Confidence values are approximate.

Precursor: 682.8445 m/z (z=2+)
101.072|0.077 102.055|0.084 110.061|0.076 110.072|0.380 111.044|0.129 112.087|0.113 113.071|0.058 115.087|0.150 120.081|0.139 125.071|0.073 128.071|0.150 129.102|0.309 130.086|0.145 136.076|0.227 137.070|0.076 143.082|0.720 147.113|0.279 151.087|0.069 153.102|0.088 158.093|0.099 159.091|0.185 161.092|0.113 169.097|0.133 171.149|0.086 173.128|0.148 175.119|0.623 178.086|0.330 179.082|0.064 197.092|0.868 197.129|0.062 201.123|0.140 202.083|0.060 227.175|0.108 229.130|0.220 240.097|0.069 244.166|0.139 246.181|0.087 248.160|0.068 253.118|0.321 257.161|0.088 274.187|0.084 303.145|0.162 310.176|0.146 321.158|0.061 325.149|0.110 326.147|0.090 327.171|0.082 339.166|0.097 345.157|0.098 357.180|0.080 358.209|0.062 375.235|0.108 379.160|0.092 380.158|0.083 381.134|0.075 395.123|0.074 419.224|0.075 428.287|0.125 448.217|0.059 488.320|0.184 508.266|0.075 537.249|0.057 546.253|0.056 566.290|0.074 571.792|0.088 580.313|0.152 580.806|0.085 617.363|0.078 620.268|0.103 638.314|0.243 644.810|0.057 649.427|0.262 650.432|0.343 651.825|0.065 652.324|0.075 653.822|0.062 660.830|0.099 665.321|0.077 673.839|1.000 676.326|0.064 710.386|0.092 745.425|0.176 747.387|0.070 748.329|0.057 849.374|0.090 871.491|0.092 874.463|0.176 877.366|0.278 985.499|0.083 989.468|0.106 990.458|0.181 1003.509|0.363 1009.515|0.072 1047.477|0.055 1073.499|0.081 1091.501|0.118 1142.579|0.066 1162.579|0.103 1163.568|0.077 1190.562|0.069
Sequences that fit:
#1 (ac)-YREEQEITVR (strong, 85%)
Calculated mass: 1363.6732 Da
Share of listed intensity explained: 37%
Backbone bonds with an ion: 9 of 9
Taxon: Drosophila melanogaster
Residues the ladder does not order: none
Fragment assignments:
* 101.072 = imm Q
* 102.055 = imm E
* 112.087 = imm R-NH3
* 136.076 = imm Y
* 158.093 = y1-NH3
* 175.119 = y1
* 178.086 = a1
* 257.161 = y2-NH3
* 274.187 = y2
* 345.157 = b2-NH3
* 358.209 = y3-NH3
* 375.235 = y3
* 488.320 = y4
* 537.249 = b8-H2O 2+
* 546.253 = b8 2+
* 571.792 = y9-NH3 2+
* 580.313 = y9 2+
* 617.363 = y5
* 620.268 = b4
* 673.839 = prec-H2O 2+
* 745.425 = y6
* 748.329 = b5
* 849.374 = a6
* 874.463 = y7
* 877.366 = b6
* 985.499 = y8-H2O
* 990.458 = b7
* 1003.509 = y8
* 1073.499 = b8-H2O
* 1091.501 = b8
* 1142.579 = y9-NH3
* 1162.579 = a9
* 1190.562 = b9

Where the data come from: In terms of species, the sample is from Drosophila melanogaster. Digestion enzyme: trypsin. Instrument: Q Exactive (fragmentation by HCD).